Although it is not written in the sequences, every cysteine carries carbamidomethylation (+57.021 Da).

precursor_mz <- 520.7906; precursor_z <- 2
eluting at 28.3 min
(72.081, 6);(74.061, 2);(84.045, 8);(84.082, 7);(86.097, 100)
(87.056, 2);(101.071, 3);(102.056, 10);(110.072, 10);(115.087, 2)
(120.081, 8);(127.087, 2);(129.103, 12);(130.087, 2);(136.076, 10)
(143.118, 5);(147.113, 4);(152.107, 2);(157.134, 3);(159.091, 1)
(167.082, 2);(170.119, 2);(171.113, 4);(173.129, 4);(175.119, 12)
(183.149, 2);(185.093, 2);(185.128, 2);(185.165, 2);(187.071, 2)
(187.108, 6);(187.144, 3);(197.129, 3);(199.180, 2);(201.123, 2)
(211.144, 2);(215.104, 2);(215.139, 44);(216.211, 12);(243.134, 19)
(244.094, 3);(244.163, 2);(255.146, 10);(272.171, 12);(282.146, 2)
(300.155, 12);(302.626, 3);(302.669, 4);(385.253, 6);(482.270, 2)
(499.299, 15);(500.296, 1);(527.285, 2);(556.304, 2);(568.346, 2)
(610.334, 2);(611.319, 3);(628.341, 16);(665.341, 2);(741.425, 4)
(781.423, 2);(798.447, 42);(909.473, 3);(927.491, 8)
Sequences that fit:
1. LEGLENLPR	99%
Molecular formula: C45H77N13O15; Intensity explained: 72%; Cleavages seen: 8 of 8; Organism: Echinococcus multilocularis; Neutral mass: 1039.567 Da
Fragment assignments:
* 175.119 = y1+
* 272.171 = y2+
* 385.253 = y3+
* 499.299 = y4+
* 628.341 = y5+
* 741.425 = y6+
* 798.447 = y7+
* 927.491 = y8+
* 243.134 = b2+
* 300.155 = b3+
* 255.146 = y2-NH3+
* 482.270 = y4-NH3+
* 610.334 = y5-H2O+
* 611.319 = y5-NH3+
* 781.423 = y7-NH3+
* 909.473 = y8-H2O+
* 282.146 = b3-H2O+
* 215.139 = a2+
* 143.118 = int(GL-CO)
* 171.113 = int(GL)
* 183.149 = int(LP-CO)
* 187.071 = int(EG)
* 211.144 = int(LP)
* 244.094 = int(EN)
* 84.045 = imm. E-H2O
* 86.097 = imm. L/I
* 87.056 = imm. N
* 102.056 = imm. E

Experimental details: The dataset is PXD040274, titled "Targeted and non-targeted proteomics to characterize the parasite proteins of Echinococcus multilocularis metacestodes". Source organism: Echinococcus multilocularis. The sample: material: metacestode vesicle tissue; method: nanoLC C18, Q Exactive, data-dependent label-free. The protein sample was treated with trypsin for digestion. These are HCD spectra.